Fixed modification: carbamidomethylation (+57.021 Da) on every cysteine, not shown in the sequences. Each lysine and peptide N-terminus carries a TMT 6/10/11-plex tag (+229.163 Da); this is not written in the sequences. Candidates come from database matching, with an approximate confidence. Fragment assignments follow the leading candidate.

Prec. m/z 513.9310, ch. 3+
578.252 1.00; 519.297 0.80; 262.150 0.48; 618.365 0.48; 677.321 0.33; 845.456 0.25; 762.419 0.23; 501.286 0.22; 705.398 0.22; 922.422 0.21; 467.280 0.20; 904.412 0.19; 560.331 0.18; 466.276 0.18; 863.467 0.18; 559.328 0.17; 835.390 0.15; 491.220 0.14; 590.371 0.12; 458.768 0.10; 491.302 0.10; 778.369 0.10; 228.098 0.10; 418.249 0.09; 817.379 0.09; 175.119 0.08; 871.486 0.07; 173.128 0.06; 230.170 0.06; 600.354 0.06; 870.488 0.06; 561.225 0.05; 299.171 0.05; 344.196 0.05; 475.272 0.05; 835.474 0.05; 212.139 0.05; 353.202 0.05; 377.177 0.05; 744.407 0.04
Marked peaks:
175.119 y1 +R
262.150 y2 +S
377.177 y3 +D
491.220 y4 +N
578.252 y5 +S
677.321 y6 +V
778.369 y7 +T
835.390 y8 +G
922.422 y9 +S
418.249 b2 +TS
519.297 b3 +T
618.365 b4 +V
705.398 b5 +S
762.419 b6 +G
863.467 b7 +T
561.225 y5-NH3
817.379 y8-H2O
904.412 y9-H2O
501.286 b3-H2O
600.354 b4-H2O
744.407 b6-H2O
845.456 b7-H2O
491.302 a3
590.371 a4
835.474 a7
230.170 whole tag
Interpretation: TSTVSGTVSNDSR - 0.99
Modified residues: only the fixed ones | Error: -1.8 ppm | Explained intensity: 81% | Bond coverage: 11 of 12 | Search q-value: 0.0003 | Organism: Chaetomium thermophilum | Neutral mass: 1538.771 Da | Stretches of unproven order: T1-S2

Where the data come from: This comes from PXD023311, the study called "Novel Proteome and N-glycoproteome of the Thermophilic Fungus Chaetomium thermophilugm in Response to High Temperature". Taxon: Thermochaetoides thermophila. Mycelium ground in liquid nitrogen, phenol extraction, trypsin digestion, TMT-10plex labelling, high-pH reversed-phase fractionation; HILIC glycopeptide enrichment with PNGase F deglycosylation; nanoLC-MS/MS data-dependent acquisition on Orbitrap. Recorded for this sample: strain: CGMCC 3.17990; material: mycelium; medium: CCM medium; time: 3 days growth; temperature: 30, 50 and 55 °C mixed in one TMT set; fraction: 13. Enzymatic digestion was performed using trypsin. How were the spectra acquired? On Q Exactive Plus, using HCD.